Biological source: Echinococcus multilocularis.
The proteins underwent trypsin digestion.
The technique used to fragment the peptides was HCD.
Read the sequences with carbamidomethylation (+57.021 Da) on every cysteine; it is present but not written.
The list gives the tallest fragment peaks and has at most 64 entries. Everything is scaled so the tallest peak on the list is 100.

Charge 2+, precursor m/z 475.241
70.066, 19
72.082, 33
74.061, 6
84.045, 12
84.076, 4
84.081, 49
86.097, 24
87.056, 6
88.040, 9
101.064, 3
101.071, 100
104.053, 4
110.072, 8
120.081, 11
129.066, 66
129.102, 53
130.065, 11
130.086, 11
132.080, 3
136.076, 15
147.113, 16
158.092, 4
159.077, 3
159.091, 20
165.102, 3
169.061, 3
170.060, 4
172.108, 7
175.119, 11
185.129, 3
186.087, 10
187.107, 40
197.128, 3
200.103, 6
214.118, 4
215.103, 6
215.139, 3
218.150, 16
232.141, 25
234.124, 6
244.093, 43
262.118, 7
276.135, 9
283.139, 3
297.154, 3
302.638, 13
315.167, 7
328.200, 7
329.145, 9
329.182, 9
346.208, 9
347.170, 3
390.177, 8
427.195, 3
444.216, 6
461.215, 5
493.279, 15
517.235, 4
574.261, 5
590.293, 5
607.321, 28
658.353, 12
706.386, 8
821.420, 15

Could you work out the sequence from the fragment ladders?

The neutral mass calculated from the precursor m/z 475.241 and charge 2+ is 948.467 Da.

From the C-terminus, the y series, with water plus one proton (19.018) as its origin:
y1 147.113: +128.095 = K
y2 218.150: +71.037 = A
y3 346.208: +128.058 = Q
y4 493.279: +147.071 = F
y5 607.321: +114.042 = N
y6 706.386: +99.065 = V
y7 821.420: +115.034 = D
Step from the final y ion to the whole peptide (MH+): 128.05 = tentatively Q, or A + G, order unknown

b ladder, starting at 1.007 for a proton, read from the N-terminus:
b ion 129.066: +128.059 = tentatively Q, or A + G, order unknown
b ion 244.093: +115.027 = D

That gives <128.059>DVNFQAK; these steps do not settle the rest.

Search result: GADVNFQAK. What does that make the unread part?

128.059 = GA (calculated 128.059)
Peptide mass: 948.466 Da (calculated).

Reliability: 99%
Ions assigned: a2 at 101.071, b2 at 129.066, y1-H2O at 129.102, immonium K-NH3 at 84.081, b3 at 244.093, int DV-CO at 187.107, immonium V at 72.082, y5 at 607.321, y2 at 218.150, y1 at 147.113, y4 at 493.279, y7 at 821.420, immonium Q-NH3 at 84.045, immonium F at 120.081, y1-NH3 at 130.086, y3 at 346.208, int DVN at 329.145, immonium D at 88.040, y3-NH3 at 329.182, int FQ at 276.135, int NFQ at 390.177, y6 at 706.386, y3-H2O at 328.200, int NF at 262.118, int QA-CO at 172.108, int NF-CO at 234.124, int DV at 215.103, int QA at 200.103, immonium N at 87.056, y5-NH3 at 590.293, int NFQA at 461.215, int VN at 214.118, int FQA at 347.170